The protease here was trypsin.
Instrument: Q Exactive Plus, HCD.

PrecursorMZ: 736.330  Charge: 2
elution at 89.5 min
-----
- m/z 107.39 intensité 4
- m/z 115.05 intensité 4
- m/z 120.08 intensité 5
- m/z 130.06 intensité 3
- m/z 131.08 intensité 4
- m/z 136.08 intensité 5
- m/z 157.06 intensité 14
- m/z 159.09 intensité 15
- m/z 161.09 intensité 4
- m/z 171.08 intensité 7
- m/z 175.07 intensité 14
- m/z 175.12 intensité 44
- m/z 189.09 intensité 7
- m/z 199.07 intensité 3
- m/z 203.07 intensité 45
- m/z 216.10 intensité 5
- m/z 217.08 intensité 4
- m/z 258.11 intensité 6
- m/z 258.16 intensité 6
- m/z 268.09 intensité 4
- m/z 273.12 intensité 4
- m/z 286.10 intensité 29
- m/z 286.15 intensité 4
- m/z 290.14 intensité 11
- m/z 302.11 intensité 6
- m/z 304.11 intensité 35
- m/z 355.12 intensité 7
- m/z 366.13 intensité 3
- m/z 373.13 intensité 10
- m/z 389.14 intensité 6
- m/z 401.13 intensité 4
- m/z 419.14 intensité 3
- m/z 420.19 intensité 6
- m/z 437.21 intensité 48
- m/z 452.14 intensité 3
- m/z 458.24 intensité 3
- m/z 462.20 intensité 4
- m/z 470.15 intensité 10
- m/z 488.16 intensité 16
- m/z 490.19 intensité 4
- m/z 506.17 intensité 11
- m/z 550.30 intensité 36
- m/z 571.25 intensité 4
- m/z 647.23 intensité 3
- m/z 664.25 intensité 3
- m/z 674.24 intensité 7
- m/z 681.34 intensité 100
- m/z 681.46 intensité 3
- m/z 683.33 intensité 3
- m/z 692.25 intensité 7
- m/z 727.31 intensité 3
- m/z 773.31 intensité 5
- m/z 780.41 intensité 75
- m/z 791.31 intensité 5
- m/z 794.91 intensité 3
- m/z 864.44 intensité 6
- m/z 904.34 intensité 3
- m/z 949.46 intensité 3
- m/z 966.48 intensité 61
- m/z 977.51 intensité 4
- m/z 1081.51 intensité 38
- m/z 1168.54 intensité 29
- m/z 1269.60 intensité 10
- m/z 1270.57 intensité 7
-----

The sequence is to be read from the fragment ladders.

Precursor neutral mass is 1470.645 Da (m/z 736.330, charge state 2+).

Beginning at water plus a proton (19.018), read the y ions from the C-terminus:
y1 175.12: +156.10 = R
y2 290.14: +115.02 = D
y3 437.21: +147.07 = F
y4 550.30: +113.09 = L/I
y5 681.34: +131.04 = M
y6 780.41: +99.07 = V
y7 966.48: +186.07 = W
y8 1081.51: +115.03 = D
y9 1168.54: +87.03 = S
y10 1269.60: +101.06 = T
Difference between MH+ and the last y ion: 202.05 = a gap that could be D + S

b series read N-terminus first; origin at a proton (1.007):
b2 203.07: +202.06 = a gap that could be A + M, or D + S
b3 304.11: +101.04 = T
b5 506.17: +202.06 = a gap that could be A + M, or D + S
b6 692.25: +186.08 = W

Putting the steps together: [gap 202.06]TSDWVMLFDR. This is not a full sequence. I and L are not distinguished.

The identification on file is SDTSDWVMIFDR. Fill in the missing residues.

Gap 202.06 -> SD (202.059)
The peptide's calculated mass is 1470.645 Da.

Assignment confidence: near certain
Fragment ions:
175.12	y_1
290.14	y_2
437.21	y_3
550.30	y_4
681.34	y_5
780.41	y_6
966.48	y_7
1081.51	y_8
1168.54	y_9
1269.60	y_10
203.07	b_2
304.11	b_3
506.17	b_5
692.25	b_6
273.12	y_2-NH3
420.19	y_3-NH3
949.46	y_7-NH3
286.10	b_3-H2O
373.13	b_4-H2O
488.16	b_5-H2O
674.24	b_6-H2O
773.31	b_7-H2O
904.34	b_8-H2O
175.07	a_2
161.09	internal TS-CO
171.08	internal TS-H2O
189.09	internal TS
199.07	internal DT-H2O
217.08	internal DT
258.16	internal WV-CO
286.15	internal WV
302.11	internal DW
389.14	internal SDW
419.14	internal DTSD
490.19	internal TSDW
120.08	immonium F
159.09	immonium W